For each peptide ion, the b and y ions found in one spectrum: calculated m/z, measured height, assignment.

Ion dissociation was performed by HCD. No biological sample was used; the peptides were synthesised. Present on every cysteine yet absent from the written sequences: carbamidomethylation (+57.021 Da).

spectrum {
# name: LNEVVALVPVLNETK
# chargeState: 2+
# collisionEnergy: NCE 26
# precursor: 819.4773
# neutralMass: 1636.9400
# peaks
	147.113/1 y1
	228.134/19 b2
	248.160/2 y2
	357.177/48 b3
	377.203/1 y3
	456.245/44 b4
	491.246/5 y4
	555.314/18 b5
	591.858/1 y11++
	604.330/5 y5
	626.351/20 b6
	703.398/1 y6
	705.914/1 y13++
	739.435/19 b7
	800.451/100 y7
	838.503/13 b8
	899.520/47 y8
	935.556/1 b9
	1012.604/33 y9
	1034.625/1 b10
	1083.641/55 y10
	1147.708/1 b11
	1182.709/43 y11
	1281.778/8 y12
	1390.794/1 b13
	1410.820/3 y13
}

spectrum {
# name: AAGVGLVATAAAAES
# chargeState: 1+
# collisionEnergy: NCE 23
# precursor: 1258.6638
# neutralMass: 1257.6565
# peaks
	469.277/12 b6
	568.345/32 b7
	620.289/7 y7
	639.382/31 b8
	691.326/18 y8
	740.430/38 b9
	790.394/6 y9
	811.467/57 b10
	882.504/88 b11
	953.541/100 b12
	960.500/6 y11
	1024.579/81 b13
	1116.589/9 y13
	1153.621/84 b14
}

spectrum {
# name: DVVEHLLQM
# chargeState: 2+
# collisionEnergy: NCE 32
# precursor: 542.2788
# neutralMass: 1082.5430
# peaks
	150.058/86 y1
	215.103/53 b2
	278.117/19 y2
	314.171/8 b3
	580.273/71 b5
	641.344/10 y5
	693.357/100 b6
	869.455/24 y7
	934.499/16 b8
}

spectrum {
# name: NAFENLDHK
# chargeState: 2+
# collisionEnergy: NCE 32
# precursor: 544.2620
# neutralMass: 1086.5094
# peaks
	147.113/62 y1
	186.087/66 b2
	284.172/43 y2
	333.156/24 b3
	378.188/14 y6++
	399.199/14 y3
	451.722/39 y7++
	487.241/57 y8++
	626.326/47 y5
	689.325/21 b6
	755.368/56 y6
	902.437/100 y7
	973.474/22 y8
}

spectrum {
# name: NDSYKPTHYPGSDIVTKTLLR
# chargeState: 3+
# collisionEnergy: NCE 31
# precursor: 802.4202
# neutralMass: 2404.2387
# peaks
	175.119/27 y1
	230.077/35 b2
	317.109/23 b3
	472.217/35 b8++
	502.335/24 y4
	553.749/20 b9++
	630.430/14 y5
	650.385/83 y12++
	731.477/48 y6
	788.357/17 b14++
	830.546/37 y7
	899.497/50 y16++
	1002.987/14 b18++
	1106.490/57 b9
	1202.710/31 y11
	1299.763/100 y12
	1926.081/13 y17
}

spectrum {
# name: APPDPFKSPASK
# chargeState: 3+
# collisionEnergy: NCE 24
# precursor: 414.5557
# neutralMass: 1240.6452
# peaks
	147.113/12 y1
	169.097/33 b2
	309.184/3 y6++
	381.177/25 b4
	402.235/6 y4
	431.245/100 y8++
	488.759/4 y9++
	489.267/14 y5
	537.285/55 y10++
	617.362/16 y6
	625.298/3 b6
	861.483/7 y8
}

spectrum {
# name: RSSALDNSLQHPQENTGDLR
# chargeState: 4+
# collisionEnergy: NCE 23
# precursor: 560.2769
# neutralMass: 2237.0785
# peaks
	175.119/2 y1
	258.150/11 b5++
	281.153/2 y5++
	288.203/35 y2
	315.664/10 b6++
	331.172/5 b3
	338.175/2 y6++
	372.685/7 b7++
	402.210/100 b4
	416.201/29 b8++
	460.251/34 y4
	469.904/3 y12+++
	498.915/5 y13+++
	515.294/54 b5
	536.929/11 y14+++
	561.299/20 y5
	575.271/9 y15+++
	583.781/20 y10++
	593.619/14 b16+++
	605.302/2 b11++
	612.966/2 y16+++
	630.321/67 b6
	647.810/52 y11++
	675.342/10 y6
	704.352/76 y12++
	717.858/9 b13++
	744.363/28 b7
	747.868/85 y13++
	782.379/12 b14++
	804.385/5 y7
	804.890/50 y14++
	831.396/25 b8
	839.401/13 b15++
	862.403/26 y15++
	1029.496/12 y9
}

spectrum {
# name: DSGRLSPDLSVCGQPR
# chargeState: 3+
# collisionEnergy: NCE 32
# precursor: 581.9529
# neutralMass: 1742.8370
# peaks
	175.119/3 y1
	203.066/2 b2
	272.172/13 y2
	308.656/1 b6++
	309.145/11 y5++
	357.182/1 b7++
	358.679/5 y6++
	400.230/3 y3
	414.696/4 b8++
	416.189/2 b4
	457.252/38 y4
	458.737/1 y8++
	471.238/6 b9++
	514.754/7 b10++
	529.273/2 b5
	564.288/1 b11++
	564.777/1 y10++
	608.293/1 y11++
	616.305/15 b6
	617.282/100 y5
	713.358/3 b7
	716.351/29 y6
	771.396/1 y14++
	785.370/2 b15++
	803.383/25 y7
	828.385/48 b8
	916.467/2 y8
	941.469/13 b9
	1028.501/17 b10
	1031.494/1 y9
	1127.569/5 b11
	1128.547/3 y10
}

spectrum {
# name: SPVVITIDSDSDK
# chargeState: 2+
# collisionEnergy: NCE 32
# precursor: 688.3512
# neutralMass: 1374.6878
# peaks
	147.113/6 y1
	185.092/50 b2
	262.140/6 y2
	284.160/94 b3
	349.172/19 y3
	383.229/48 b4
	464.199/9 y4
	496.313/11 b5
	551.231/40 y5
	597.361/2 b6
	644.835/4 y12++
	666.258/34 y6
	779.342/30 y7
	880.389/85 y8
	993.474/100 y9
	1092.542/64 y10
	1191.610/20 y11
}

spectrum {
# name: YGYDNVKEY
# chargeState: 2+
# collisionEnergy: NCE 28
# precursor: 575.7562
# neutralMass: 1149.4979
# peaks
	182.081/45 y1
	221.092/77 b2
	311.124/11 y2
	384.155/14 b3
	420.698/1 b7++
	439.219/91 y3
	465.714/29 y7++
	485.219/13 b8++
	494.225/4 y8++
	499.182/22 b4
	538.287/24 y4
	613.225/8 b5
	652.330/39 y5
	712.294/19 b6
	767.357/67 y6
	840.389/8 b7
	930.420/52 y7
	969.431/26 b8
	987.442/100 y8
}